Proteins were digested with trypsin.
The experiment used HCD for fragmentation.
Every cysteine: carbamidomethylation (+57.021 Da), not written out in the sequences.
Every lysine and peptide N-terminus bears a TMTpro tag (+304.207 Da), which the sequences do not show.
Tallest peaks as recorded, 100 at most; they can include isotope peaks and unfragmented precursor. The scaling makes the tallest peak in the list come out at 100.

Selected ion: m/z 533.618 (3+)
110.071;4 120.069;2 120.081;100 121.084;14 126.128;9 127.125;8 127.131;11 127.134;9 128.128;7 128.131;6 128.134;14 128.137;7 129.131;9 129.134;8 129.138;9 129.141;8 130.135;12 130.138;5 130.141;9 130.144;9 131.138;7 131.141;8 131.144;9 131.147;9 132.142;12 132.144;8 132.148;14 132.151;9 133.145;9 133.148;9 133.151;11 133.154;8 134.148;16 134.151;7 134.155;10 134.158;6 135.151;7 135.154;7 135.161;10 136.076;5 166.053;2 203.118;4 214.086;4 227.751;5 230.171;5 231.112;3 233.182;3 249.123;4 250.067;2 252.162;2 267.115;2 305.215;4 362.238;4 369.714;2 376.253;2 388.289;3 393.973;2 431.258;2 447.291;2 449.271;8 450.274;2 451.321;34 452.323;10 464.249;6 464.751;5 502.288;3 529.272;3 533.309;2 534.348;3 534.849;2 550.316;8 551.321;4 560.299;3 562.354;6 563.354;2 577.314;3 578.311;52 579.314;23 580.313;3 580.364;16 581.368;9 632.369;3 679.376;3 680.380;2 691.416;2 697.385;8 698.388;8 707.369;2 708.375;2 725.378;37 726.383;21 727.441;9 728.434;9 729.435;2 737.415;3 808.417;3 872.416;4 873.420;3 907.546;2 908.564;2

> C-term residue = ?
Residue: lysine (K).

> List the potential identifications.
GSEFM[Oxidation]FEK
Confidence: 99%
Lower-ranked matches: none

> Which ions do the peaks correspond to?
451.321 → y1
580.364 → y2
727.441 → y3
362.238 → b1
449.271 → b2
578.311 → b3
725.378 → b4
872.416 → b5
562.354 → y2-H2O
431.258 → b2-H2O
560.299 → b3-H2O
707.369 → b4-H2O
808.417 → b5-CH4SO
550.316 → a3
697.385 → a4
120.081 → F immonium
305.215 → tag ion
126.128 → tag reporter
127.125 → tag reporter
127.131 → tag reporter
127.134 → tag reporter
128.128 → tag reporter
128.131 → tag reporter
128.134 → tag reporter
128.137 → tag reporter
129.131 → tag reporter
129.134 → tag reporter
129.138 → tag reporter
129.141 → tag reporter
130.135 → tag reporter
130.138 → tag reporter
130.141 → tag reporter
130.144 → tag reporter
131.138 → tag reporter
131.141 → tag reporter
131.144 → tag reporter
131.147 → tag reporter
132.142 → tag reporter
132.144 → tag reporter
132.148 → tag reporter
132.151 → tag reporter
133.145 → tag reporter
133.148 → tag reporter
133.151 → tag reporter
133.154 → tag reporter
134.148 → tag reporter
134.151 → tag reporter
134.155 → tag reporter
134.158 → tag reporter
135.151 → tag reporter
135.154 → tag reporter
135.161 → tag reporter
121.084 → F immonium M+1
450.274 → b2 M+1
452.323 → y1 M+1
551.321 → a3 M+1
563.354 → y2-H2O M+1
579.314 → b3 M+1
580.313 → b3 M+2
581.368 → y2 M+1
708.375 → b4-H2O M+1
726.383 → b4 M+1
873.420 → b5 M+1

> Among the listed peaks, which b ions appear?
b1, b2, b3, b4 and b5.

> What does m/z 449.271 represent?
For m/z 449.271, the assignment is b2: the first 2 residues (GS), charge 1+.

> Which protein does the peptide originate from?
RRP12-like protein (RRP12, Q5JTH9), residues 266 to 273.

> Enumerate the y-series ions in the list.
y1, y2 and y3.